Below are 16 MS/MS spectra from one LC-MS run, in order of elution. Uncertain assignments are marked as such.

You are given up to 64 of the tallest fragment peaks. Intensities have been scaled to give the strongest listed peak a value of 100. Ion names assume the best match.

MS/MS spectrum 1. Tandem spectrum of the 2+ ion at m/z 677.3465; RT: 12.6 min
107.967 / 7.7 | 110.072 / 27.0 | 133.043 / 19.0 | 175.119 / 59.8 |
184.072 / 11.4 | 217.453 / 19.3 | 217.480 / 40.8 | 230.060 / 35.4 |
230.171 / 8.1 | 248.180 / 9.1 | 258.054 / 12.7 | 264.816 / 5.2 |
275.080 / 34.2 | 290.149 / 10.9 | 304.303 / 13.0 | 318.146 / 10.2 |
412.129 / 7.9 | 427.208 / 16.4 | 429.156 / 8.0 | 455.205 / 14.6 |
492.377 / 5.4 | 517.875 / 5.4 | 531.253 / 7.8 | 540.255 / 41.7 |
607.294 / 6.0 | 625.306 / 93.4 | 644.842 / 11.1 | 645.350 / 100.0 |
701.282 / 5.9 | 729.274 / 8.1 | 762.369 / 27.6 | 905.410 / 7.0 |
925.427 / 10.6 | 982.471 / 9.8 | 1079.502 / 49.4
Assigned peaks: no assignments
Plausible peptides: unidentified
Precursor neutral mass: 1352.678 Da

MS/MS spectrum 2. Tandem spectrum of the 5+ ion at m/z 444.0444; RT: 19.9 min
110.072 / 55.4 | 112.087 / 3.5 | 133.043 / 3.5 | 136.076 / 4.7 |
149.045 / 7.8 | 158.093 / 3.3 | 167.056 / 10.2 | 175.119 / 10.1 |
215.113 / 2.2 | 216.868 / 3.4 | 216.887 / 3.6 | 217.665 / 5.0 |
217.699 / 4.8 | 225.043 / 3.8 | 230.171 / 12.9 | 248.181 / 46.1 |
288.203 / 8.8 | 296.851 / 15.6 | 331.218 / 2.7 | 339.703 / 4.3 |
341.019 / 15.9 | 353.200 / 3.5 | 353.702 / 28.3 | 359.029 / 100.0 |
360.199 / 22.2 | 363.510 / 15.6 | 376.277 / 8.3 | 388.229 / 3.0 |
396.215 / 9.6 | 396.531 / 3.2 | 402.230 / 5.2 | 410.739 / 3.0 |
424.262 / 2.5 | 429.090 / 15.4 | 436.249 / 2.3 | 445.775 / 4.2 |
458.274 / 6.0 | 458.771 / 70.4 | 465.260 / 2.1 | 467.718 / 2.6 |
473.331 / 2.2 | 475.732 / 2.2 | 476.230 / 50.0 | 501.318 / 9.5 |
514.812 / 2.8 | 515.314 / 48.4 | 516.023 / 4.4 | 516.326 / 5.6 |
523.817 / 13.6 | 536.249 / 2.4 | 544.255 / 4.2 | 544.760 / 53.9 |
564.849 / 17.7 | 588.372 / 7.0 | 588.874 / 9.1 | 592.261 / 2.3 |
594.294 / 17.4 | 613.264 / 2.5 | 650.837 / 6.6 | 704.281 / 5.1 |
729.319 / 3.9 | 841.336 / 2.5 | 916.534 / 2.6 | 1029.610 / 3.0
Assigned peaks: no assignments
Plausible peptides: unknown
Precursor neutral mass: 2215.186 Da

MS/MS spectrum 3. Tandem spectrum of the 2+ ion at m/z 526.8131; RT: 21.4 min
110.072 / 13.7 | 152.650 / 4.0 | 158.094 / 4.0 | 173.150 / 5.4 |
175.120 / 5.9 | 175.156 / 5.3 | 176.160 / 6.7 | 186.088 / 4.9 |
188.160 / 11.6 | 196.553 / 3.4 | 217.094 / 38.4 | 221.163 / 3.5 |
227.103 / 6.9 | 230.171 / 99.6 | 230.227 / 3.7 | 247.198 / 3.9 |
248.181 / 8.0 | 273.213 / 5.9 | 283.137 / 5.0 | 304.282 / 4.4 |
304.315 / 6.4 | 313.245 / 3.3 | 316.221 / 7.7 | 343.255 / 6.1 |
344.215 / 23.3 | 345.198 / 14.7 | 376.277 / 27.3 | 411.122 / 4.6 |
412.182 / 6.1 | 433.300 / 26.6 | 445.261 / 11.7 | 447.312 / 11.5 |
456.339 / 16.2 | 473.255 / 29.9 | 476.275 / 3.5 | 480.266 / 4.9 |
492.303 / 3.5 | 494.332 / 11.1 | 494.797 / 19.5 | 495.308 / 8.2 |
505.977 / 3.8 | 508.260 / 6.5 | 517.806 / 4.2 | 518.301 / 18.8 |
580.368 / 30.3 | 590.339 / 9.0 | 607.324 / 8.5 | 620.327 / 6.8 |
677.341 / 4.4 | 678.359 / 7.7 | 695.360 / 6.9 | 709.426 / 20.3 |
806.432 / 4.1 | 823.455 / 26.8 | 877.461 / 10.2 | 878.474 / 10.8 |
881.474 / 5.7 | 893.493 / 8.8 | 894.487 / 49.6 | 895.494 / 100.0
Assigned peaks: no assignments
Plausible peptides: no reliable match
Precursor neutral mass: 1051.612 Da

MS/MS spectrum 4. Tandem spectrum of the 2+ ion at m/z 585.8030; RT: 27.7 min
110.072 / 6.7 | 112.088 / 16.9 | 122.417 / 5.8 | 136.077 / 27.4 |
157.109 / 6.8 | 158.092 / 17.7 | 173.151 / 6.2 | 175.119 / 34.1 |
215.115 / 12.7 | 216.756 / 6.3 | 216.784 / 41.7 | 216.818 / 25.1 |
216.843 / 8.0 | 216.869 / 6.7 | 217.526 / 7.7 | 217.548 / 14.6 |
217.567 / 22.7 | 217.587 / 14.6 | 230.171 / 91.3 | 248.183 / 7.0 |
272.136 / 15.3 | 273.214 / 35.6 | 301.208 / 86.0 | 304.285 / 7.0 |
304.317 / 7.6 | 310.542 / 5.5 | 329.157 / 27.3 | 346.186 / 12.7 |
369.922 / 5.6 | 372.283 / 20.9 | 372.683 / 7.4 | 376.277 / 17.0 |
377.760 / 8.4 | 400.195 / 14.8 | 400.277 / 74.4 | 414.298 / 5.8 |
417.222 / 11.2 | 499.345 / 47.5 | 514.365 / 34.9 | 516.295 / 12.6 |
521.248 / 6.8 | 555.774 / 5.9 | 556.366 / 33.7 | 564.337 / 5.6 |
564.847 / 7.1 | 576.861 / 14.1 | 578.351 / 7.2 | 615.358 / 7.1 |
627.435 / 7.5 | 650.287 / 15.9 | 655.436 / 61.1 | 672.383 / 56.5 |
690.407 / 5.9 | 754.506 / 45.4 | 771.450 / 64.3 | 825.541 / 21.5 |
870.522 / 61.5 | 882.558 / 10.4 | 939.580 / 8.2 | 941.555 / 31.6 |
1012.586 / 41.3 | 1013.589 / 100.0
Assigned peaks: no assignments
Plausible peptides: no peptide assigned
Precursor neutral mass: 1169.591 Da
Part of the spectrum fits: (tmt)-AVVGVVAGGGR (2+, m/z 585.86): 175.119 y1, 346.186 y4, 400.277 b2, 417.222 y5, 499.345 b3, 556.366 b4, 615.358 y7, 655.436 b5, 672.383 y8, 754.506 b6, 771.450 y9, 825.541 b7, 882.558 b8, 939.580 b9

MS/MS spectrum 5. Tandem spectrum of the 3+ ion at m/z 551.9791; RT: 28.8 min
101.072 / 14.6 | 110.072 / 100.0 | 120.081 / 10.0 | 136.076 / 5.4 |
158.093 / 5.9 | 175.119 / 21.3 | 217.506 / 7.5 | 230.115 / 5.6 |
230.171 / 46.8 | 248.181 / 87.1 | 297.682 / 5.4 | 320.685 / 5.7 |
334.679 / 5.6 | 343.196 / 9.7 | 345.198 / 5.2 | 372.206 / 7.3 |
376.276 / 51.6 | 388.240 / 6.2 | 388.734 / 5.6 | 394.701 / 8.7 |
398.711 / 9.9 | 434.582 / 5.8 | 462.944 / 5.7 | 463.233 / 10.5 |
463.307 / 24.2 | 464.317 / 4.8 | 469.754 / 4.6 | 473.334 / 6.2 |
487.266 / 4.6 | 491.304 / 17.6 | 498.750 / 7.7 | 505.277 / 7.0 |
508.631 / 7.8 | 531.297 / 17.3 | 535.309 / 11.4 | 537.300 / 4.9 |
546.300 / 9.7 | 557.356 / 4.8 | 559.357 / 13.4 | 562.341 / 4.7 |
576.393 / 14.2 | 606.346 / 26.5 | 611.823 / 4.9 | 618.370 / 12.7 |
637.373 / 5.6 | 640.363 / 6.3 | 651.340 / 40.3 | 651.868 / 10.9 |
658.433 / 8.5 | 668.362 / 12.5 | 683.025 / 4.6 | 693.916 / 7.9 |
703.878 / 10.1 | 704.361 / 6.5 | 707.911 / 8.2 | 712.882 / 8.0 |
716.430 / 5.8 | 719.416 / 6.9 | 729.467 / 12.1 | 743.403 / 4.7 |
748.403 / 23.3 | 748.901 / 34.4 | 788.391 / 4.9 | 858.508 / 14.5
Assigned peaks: 175.119 y1, 559.357 y5, 658.433 y6, 729.467 y7, 858.508 y8, 531.297 b3, 668.362 b4, 334.679 b4++, 398.711 b5++, 463.233 b6++, 498.750 b7++, 158.093 y1-NH3, 640.363 a4, 546.300 parent-NH3+++, 101.072 immonium Q, 110.072 immonium H, 230.171 cleaved tag
Plausible peptides:
* (tmt)-EATHQEAVSALLR | speculative
* (tmt)-DRVTRGFC(cam)GK(tmt) | speculative
Precursor neutral mass: 1652.915 Da

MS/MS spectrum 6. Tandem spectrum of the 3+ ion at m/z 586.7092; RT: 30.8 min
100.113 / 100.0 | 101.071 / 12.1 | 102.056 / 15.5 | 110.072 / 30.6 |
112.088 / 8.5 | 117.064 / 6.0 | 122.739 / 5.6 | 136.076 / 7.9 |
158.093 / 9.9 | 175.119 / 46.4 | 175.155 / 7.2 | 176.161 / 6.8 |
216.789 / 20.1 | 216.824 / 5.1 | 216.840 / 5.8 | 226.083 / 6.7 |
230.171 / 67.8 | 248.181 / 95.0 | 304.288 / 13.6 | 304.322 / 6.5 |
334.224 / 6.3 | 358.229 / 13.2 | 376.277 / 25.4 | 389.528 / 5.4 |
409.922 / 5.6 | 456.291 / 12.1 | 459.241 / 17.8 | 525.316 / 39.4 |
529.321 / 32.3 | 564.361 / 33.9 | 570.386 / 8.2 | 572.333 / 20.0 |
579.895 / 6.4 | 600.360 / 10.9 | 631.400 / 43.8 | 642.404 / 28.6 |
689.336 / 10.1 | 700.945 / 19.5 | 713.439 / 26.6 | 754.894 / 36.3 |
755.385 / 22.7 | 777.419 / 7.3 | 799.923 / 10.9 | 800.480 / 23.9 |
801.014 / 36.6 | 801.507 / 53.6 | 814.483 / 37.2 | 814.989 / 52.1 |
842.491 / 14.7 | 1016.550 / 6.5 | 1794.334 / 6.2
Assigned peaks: 376.277 y1, 631.400 y4, 579.895 y7++, 700.945 y9++, 358.229 b1, 600.360 b3, 564.361 b6++, 101.071 immonium Q, 102.056 immonium E, 230.171 cleaved tag
Plausible peptides:
* (tmt)-QLEGLK(tmt)PGTK(tmt) | tentative
Precursor neutral mass: 1757.106 Da

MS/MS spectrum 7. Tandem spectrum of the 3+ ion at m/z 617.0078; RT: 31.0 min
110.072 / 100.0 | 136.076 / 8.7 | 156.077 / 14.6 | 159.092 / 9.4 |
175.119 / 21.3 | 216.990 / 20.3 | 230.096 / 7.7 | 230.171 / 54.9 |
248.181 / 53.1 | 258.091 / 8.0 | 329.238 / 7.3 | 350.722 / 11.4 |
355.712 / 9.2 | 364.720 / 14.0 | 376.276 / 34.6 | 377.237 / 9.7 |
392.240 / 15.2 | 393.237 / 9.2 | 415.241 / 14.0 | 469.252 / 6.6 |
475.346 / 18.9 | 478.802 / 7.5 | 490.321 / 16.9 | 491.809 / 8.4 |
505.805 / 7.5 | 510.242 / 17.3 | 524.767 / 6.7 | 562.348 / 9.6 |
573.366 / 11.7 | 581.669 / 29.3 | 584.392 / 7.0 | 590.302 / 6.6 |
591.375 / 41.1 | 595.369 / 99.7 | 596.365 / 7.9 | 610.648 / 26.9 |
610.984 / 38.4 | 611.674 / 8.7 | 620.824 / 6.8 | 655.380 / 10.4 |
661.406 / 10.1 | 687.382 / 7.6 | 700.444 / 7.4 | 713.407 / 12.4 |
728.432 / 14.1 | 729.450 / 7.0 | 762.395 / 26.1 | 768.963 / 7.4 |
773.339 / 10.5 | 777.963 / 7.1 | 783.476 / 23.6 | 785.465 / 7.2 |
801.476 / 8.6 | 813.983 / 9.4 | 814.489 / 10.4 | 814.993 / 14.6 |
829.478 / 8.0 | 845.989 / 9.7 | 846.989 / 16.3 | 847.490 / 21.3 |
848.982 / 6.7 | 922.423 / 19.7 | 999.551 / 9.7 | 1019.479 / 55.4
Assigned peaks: 175.119 y1, 783.476 y7, 392.240 y7++, 999.551 y9, 329.238 b1, 713.407 b5, 469.252 b7++, 524.767 b8-H2O++, 110.072 immonium H, 230.171 cleaved tag
Plausible peptides:
* (tmt)-VPTEGHSEPTLLPSR | tentative
Precursor neutral mass: 1848.002 Da
Likely co-fragmented peptide: (tmt)-FITHTPC(cam)TAC(cam)AAIR (3+, m/z 616.65): 490.321 b2, 591.375 b3, 728.432 b4, 762.395 y7, 829.478 b5, 922.423 y8, 1019.479 y9

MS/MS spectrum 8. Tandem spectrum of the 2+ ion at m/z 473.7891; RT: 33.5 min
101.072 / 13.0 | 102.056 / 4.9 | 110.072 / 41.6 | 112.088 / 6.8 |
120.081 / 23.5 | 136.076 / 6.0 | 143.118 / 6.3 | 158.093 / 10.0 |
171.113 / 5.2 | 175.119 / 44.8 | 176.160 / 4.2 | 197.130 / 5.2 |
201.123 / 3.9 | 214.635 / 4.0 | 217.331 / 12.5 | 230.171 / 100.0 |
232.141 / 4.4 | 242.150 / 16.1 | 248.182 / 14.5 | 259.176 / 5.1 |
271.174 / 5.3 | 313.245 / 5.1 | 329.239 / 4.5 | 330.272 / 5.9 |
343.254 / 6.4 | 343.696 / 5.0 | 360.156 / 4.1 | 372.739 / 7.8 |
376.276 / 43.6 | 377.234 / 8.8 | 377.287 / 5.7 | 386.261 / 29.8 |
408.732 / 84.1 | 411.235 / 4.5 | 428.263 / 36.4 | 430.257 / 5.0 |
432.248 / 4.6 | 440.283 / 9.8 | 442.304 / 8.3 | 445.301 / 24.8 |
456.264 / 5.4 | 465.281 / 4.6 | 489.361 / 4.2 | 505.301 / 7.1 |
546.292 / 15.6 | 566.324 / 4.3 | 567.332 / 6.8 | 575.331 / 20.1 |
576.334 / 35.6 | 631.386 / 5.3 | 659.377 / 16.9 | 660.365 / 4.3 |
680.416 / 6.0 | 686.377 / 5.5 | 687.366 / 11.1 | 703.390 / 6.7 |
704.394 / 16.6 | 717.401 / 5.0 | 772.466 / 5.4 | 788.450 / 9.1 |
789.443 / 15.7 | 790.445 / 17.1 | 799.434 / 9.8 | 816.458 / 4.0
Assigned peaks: no assignments
Plausible peptides: no confident match
Precursor neutral mass: 945.564 Da

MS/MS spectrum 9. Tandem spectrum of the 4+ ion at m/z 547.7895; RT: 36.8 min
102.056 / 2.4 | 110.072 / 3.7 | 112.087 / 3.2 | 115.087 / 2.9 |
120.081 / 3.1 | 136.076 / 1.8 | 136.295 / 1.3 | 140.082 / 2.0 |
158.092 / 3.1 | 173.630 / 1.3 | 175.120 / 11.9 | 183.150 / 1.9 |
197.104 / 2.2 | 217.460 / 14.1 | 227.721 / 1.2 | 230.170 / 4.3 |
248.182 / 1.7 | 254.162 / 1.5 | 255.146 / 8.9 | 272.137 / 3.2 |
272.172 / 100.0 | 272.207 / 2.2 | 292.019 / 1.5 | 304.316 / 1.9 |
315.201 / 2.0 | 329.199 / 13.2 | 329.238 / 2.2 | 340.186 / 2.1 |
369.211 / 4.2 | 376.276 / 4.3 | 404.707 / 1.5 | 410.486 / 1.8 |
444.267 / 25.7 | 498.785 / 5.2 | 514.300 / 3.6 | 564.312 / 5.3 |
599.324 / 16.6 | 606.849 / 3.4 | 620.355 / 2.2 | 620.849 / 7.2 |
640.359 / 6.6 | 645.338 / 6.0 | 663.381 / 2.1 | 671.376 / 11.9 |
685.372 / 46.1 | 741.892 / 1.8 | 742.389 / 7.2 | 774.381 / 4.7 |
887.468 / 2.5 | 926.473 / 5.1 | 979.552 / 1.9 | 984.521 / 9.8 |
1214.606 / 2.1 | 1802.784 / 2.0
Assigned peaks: no assignments
Plausible peptides: none found
Precursor neutral mass: 2187.129 Da

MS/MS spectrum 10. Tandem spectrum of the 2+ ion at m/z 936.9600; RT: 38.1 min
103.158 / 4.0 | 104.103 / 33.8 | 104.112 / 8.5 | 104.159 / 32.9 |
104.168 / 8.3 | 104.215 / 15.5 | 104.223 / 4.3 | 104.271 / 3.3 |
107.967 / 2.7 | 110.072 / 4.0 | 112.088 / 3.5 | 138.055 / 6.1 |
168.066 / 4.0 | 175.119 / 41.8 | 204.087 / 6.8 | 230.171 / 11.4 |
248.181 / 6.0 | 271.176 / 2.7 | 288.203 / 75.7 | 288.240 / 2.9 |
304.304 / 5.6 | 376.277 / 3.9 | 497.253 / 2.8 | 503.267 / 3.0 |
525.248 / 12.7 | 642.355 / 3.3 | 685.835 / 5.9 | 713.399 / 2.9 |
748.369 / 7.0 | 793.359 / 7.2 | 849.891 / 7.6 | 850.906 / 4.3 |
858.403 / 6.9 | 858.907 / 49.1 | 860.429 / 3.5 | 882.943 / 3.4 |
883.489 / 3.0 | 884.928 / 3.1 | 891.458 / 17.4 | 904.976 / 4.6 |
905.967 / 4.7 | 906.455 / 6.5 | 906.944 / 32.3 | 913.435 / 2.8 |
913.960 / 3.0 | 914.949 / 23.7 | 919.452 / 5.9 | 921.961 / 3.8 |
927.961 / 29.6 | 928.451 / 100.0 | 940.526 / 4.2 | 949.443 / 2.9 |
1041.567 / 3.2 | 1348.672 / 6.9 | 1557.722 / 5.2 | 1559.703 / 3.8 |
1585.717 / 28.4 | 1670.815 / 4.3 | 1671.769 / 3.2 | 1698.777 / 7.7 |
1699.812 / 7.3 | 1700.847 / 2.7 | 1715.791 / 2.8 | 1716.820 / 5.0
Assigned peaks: no assignments
Plausible peptides: unknown
Precursor neutral mass: 1871.905 Da

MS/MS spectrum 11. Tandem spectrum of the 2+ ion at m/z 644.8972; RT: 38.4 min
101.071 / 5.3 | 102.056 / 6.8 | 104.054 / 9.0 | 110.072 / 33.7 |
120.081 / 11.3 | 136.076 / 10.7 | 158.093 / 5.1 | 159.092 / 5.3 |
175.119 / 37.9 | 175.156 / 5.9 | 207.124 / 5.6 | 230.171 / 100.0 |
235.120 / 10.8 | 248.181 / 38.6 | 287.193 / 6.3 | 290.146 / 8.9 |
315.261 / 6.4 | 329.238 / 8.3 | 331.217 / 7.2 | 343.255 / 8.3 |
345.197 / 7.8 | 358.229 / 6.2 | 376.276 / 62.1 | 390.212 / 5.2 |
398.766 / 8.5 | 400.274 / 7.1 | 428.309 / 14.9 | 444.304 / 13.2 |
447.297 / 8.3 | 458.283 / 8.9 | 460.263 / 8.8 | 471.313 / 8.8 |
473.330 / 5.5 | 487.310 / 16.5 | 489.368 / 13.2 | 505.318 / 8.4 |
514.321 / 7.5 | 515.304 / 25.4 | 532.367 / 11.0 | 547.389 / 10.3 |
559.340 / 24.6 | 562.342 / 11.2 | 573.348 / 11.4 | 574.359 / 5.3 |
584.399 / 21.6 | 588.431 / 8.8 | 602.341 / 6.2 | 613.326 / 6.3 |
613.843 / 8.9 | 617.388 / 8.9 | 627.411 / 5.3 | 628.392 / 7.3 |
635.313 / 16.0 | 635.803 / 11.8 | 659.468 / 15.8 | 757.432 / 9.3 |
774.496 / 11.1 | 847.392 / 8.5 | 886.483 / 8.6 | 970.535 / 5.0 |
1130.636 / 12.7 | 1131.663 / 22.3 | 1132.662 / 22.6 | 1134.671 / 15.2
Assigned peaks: 376.276 y1, 532.367 y3, 774.496 y5, 287.193 b1, 400.274 b2, 515.304 b3, 628.392 b4, 757.432 b5, 487.310 a3, 102.056 immonium E, 230.171 cleaved tag
Plausible peptides:
* (tmt)-GLDIEGVK(tmt) | fair
* (tmt)-DLGLEVGK(tmt) | speculative
Precursor neutral mass: 1287.780 Da

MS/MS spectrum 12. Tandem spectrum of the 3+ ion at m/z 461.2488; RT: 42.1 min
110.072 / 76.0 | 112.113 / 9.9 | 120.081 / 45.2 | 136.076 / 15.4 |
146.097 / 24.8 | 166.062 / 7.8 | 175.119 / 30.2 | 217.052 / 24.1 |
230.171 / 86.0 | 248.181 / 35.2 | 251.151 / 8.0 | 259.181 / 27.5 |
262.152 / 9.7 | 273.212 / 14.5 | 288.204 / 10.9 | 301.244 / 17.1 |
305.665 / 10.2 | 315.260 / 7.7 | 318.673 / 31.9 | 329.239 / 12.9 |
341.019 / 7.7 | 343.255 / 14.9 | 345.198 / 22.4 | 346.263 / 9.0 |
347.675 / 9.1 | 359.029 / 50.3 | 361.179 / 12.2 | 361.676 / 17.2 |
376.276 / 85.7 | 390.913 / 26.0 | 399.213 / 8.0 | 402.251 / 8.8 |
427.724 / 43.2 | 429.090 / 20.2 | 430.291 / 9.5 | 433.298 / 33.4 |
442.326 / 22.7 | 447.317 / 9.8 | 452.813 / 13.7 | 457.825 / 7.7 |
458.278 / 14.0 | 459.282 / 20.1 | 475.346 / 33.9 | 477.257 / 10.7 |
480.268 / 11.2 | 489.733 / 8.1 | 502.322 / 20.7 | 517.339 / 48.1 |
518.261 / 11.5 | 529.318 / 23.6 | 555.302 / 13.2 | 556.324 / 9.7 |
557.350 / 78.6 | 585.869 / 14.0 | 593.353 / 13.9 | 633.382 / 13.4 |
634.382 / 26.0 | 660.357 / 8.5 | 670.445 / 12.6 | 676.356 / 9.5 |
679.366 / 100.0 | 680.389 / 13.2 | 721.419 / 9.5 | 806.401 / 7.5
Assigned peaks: no assignments
Plausible peptides: unassigned
Precursor neutral mass: 1380.725 Da

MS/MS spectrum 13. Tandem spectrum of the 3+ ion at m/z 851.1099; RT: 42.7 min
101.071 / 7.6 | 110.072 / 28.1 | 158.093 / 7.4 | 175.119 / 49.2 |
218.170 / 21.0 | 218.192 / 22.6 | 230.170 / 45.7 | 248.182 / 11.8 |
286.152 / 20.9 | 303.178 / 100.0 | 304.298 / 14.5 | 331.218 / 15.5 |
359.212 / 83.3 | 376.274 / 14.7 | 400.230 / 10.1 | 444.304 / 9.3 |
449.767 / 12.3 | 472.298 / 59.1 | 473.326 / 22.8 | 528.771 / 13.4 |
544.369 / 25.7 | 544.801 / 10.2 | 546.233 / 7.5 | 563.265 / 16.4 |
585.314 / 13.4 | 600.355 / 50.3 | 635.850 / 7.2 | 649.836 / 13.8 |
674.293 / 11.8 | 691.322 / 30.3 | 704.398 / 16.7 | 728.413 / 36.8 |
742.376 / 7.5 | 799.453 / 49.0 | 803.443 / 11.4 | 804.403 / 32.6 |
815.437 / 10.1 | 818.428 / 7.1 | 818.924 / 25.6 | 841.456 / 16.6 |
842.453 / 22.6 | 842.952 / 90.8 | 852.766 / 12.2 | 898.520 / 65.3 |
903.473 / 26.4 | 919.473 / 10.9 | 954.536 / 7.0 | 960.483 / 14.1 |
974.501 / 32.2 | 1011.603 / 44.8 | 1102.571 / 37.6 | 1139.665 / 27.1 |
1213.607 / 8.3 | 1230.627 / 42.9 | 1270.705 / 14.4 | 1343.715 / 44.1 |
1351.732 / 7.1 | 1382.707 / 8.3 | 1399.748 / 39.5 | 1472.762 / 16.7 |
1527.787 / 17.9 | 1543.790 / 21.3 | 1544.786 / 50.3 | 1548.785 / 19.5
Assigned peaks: 376.274 y1, 473.326 y2, 803.443 y6, 1382.707 y11, 818.428 b6, 919.473 b7, 528.771 b8++, 585.314 b9++, 649.836 b10++, 728.413 y5-H2O, 110.072 immonium H, 230.170 cleaved tag
Plausible peptides:
* (tmt)-GPEGFTTHLETTFTGDGTPK(tmt) | fair
Precursor neutral mass: 2550.308 Da

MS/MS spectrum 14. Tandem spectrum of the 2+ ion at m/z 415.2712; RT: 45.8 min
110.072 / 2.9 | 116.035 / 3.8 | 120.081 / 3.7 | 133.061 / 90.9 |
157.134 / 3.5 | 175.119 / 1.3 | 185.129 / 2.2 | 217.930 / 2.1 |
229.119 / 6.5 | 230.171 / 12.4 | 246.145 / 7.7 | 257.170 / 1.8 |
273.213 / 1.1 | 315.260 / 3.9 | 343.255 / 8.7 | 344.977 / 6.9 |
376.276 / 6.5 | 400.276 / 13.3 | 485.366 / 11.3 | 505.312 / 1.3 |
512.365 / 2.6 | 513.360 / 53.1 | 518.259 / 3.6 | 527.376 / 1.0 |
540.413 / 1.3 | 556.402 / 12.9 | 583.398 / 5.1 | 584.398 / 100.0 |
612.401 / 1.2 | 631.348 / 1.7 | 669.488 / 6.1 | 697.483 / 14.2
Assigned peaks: no assignments
Plausible peptides: no peptide assigned
Precursor neutral mass: 828.528 Da

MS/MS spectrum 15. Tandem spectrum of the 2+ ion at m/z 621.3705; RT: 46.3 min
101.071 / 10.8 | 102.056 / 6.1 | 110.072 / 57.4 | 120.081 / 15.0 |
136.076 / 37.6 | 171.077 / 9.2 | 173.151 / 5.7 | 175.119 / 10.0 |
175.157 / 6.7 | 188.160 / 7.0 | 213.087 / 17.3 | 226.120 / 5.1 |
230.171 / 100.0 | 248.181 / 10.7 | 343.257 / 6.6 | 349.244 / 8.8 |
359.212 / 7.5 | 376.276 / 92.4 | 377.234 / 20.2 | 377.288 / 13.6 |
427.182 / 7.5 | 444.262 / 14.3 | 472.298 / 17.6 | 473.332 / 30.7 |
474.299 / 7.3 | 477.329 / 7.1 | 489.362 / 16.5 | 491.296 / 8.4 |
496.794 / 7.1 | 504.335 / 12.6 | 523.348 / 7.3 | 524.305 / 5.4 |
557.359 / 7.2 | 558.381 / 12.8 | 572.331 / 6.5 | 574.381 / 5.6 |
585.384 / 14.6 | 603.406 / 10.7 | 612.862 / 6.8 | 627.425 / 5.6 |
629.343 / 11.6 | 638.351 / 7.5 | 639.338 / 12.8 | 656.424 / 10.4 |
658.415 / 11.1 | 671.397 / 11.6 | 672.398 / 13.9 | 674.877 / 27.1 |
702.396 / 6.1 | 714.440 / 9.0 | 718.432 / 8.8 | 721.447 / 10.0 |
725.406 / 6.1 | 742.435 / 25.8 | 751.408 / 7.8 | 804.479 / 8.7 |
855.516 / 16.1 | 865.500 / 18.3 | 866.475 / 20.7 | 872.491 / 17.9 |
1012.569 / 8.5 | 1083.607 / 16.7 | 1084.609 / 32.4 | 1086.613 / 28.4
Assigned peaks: no assignments
Plausible peptides: no peptide assigned
Precursor neutral mass: 1240.726 Da

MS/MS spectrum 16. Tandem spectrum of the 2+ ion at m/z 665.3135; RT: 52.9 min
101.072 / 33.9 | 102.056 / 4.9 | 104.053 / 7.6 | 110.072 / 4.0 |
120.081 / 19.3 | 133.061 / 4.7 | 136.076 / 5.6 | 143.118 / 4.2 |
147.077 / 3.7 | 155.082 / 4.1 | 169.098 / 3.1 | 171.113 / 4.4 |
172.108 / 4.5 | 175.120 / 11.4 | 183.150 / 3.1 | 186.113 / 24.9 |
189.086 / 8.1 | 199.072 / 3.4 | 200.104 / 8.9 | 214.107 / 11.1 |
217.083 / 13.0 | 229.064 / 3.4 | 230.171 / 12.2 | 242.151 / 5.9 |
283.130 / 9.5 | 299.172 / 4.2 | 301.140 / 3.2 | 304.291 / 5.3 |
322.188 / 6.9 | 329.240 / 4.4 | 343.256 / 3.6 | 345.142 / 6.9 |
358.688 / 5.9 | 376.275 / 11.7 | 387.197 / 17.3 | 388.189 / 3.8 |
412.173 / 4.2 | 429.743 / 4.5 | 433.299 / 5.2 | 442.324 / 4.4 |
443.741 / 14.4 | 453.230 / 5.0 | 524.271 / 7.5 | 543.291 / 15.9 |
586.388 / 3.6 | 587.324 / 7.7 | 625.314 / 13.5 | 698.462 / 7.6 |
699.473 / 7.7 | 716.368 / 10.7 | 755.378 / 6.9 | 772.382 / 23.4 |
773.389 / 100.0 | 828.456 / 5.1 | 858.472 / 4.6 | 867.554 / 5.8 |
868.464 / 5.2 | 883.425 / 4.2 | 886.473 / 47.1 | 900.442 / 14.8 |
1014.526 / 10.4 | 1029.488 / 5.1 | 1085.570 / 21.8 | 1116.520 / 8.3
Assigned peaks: no assignments
Plausible peptides: no peptide assigned
Precursor neutral mass: 1328.612 Da

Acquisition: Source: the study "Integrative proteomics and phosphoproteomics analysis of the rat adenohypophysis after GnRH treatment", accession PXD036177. Organism(s): Rattus norvegicus. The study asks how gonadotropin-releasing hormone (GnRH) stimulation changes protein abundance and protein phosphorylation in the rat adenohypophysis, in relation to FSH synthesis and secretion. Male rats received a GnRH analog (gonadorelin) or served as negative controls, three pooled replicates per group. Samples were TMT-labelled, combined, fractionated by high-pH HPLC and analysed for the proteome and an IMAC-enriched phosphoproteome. Recorded for this sample: material: adenohypophysis; multiplexed conditions: negative control and GnRH (gonadorelin) treated. Enzymatic digestion was performed using trypsin. Measured on Q Exactive HF (HCD).